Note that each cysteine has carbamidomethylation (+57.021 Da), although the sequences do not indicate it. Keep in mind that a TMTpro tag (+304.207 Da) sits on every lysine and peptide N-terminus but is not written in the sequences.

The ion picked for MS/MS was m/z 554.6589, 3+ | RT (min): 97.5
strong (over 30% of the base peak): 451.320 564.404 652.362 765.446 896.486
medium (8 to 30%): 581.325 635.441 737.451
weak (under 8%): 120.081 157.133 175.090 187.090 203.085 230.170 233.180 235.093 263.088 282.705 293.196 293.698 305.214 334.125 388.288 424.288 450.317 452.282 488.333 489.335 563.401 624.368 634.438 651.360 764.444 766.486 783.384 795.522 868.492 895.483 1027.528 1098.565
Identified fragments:
- 451.320: y1 +K
- 564.404: y2 +L
- 282.705: y2(2+)
- 635.441: y3 +A
- 766.486: y4 +M
- 452.282: b1 +F
- 581.325: b2 +E
- 652.362: b3 +A
- 765.446: b4 +I
- 896.486: b5 +M
- 1027.528: b6 +M
- 1098.565: b7 +A
- 424.288: a1
- 624.368: a3
- 737.451: a4
- 868.492: a5
- 175.090: internal MA-28
- 203.085: internal MA
- 235.093: internal MM-28
- 263.088: internal MM
- 334.125: internal MMA
- 120.081: immonium F
- 305.214: cleaved tag
Top hit: FEAIMMALK
Conf.: 99%
Not ruled out: n/a
Elemental formula: C64[13C]14H130N12[15N]4O18S2; Calculated monoisotopic mass: 1660.9542 Da; Precursor error: +0.4 ppm; Matched intensity: 92%; Bond coverage: 8 of 8; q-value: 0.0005; Protein match: Potassium channel tetramerization domain containing 4 (Kctd4, D3ZXL9); Protein positions: 225-233; Neutral mass: 1660.955 Da

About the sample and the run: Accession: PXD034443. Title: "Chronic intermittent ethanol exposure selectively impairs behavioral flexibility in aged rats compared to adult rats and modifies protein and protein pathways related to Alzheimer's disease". Sample source (organism): Rattus norvegicus. Conditions of this sample: material: hippocampus; time: young adult (8 weeks old at start); tmt mix: ethanol gavage and water gavage rats; fraction: 23. Proteins were cut into peptides with trypsin. MS used: Q Exactive HF.